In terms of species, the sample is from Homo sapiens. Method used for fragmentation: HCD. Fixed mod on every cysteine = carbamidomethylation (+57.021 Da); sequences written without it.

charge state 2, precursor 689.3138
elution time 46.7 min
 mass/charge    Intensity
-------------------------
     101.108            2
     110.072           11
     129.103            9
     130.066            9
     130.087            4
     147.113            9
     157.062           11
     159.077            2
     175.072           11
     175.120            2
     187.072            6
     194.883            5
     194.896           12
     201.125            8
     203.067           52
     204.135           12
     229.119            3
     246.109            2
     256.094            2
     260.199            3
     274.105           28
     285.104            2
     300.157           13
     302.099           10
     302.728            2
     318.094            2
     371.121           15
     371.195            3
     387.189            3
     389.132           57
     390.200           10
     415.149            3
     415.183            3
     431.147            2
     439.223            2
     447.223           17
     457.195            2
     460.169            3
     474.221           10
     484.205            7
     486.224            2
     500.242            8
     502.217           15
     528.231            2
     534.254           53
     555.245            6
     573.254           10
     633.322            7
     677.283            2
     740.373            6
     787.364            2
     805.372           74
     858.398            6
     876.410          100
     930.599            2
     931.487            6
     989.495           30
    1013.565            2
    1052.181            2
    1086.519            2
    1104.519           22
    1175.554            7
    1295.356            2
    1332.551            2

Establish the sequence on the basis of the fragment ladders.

Converting the precursor at m/z 689.3138 (2+) to neutral mass gives 1376.613 Da.

y-ion series, C-terminus onward, starting at 19.018 (water plus a proton):
y1 147.113: +128.095 = K
y2 204.135: +57.022 = G
y(n) 390.200: +186.065 = a gap that could be W, or A + D, or E + G
y(n) 447.223: +57.023 = G
y(n) 534.254: +87.031 = S
y(n) 633.322: +99.068 = V
y(n) 805.372: +172.050 = a gap that could be D + G
y(n) 876.410: +71.038 = A
y(n) 989.495: +113.085 = L/I
y(n) 1104.519: +115.024 = D
y(n) 1175.554: +71.035 = A
Between the last y ion and the whole peptide (MH+): 202.07 = a gap that could be A + M, or D + S

b series, read from the N-terminus, starting from a proton (1.007):
b2 203.067: +202.060 = a gap that could be A + M, or D + S
b3 274.105: +71.038 = A
b4 389.132: +115.027 = D
b5 502.217: +113.085 = L/I
b6 573.254: +71.037 = A

Reading, N- to C-terminus: [202.060 Da]ADLA[172.050 Da]VSG[186.065 Da]GK (unresolved stretches are given as masses). I and L are not distinguished.

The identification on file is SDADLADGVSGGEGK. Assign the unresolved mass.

- SD: calculated 202.059, observed 202.060
- DG: calculated 172.048, observed 172.050
- GE: calculated 186.064, observed 186.065
Peptide mass: 1376.606 Da (calculated).

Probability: 0.99
Identified fragments:
- 101.108: Imm-K
- 129.103: y1-18
- 130.087: y1-17
- 147.113: y1
- 159.077: int. DA-28
- 175.072: a2
- 187.072: int. DA
- 201.125: int. DL-28
- 203.067: b2
- 204.135: y2
- 229.119: int. DL
- 246.109: a3
- 256.094: b3-18
- 274.105: b3
- 300.157: int. ADL
- 302.099: int. DAD
- 371.121: b4-18
- 371.195: int. ADLA
- 389.132: b4
- 390.200: y4
- 415.183: int. DADL
- 447.223: y5
- 474.221: a5
- 484.205: b5-18
- 502.217: b5
- 534.254: y6
- 555.245: b6-18
- 573.254: b6
- 633.322: y7
- 787.364: y9-18
- 805.372: y9
- 858.398: y10-18
- 876.410: y10
- 989.495: y11
- 1086.519: y12-18
- 1104.519: y12
- 1175.554: y13